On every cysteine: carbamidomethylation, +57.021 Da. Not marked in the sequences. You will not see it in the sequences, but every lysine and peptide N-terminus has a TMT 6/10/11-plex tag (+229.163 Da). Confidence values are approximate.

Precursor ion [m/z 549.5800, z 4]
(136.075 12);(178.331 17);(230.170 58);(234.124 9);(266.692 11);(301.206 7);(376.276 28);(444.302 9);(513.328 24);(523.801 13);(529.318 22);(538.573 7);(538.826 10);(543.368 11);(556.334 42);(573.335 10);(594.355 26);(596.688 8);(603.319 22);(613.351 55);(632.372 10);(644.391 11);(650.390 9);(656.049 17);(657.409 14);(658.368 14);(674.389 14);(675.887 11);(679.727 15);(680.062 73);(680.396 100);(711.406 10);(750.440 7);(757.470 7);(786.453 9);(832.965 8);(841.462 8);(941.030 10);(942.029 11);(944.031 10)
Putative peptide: ALDEATKYALERK (0.99)
Elemental formula: C90[13C]12H170N21[15N]3O28
Share of listed intensity explained: 33%
Bonds covered: 7 of 12
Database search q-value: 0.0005
From protein: Medium-chain specific acyl-CoA dehydrogenase, mitochondrial (ACADM, P11310)
Location: 295-307
Protein's organism: Homo sapiens
Interpreted peaks:
(136.075 12) "immonium Y";(178.331 17) "unknown";(230.170 58) "cleaved tag";(234.124 9) "unknown";(266.692 11) "y2^2";(301.206 7) "b1";(376.276 28) "y1";(444.302 9) "unknown";(513.328 24) "unknown";(523.801 13) "unknown";(529.318 22) "b3";(538.573 7) "unknown";(538.826 10) "unknown";(543.368 11) "unknown";(556.334 42) "y10^3";(573.335 10) "unknown";(594.355 26) "b7^2";(596.688 8) "unknown";(603.319 22) "unknown";(613.351 55) "unknown";(632.372 10) "y12^3";(644.391 11) "y3-NH3";(650.390 9) "unknown";(656.049 17) "unknown";(657.409 14) "unknown";(658.368 14) "unknown";(674.389 14) "unknown";(675.887 11) "b8^2";(679.727 15) "unknown";(680.062 73) "unknown";(680.396 100) "unknown";(711.406 10) "b9^2";(750.440 7) "unknown";(757.470 7) "y4-NH3";(786.453 9) "unknown";(832.965 8) "unknown";(841.462 8) "unknown";(941.030 10) "unknown";(942.029 11) "unknown";(944.031 10) "unknown"
Probable co-eluting peptide: LTVNEAVKEGVVGPELHHK [z=5] - b2 444.30, b3 543.37, y3 650.39, b4 657.41, b5 786.45

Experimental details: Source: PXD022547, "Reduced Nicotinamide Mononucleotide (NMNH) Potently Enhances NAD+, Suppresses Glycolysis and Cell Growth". Sample source (organism): Homo sapiens. Protease: trypsin. These are HCD spectra acquired on Orbitrap Fusion Lumos.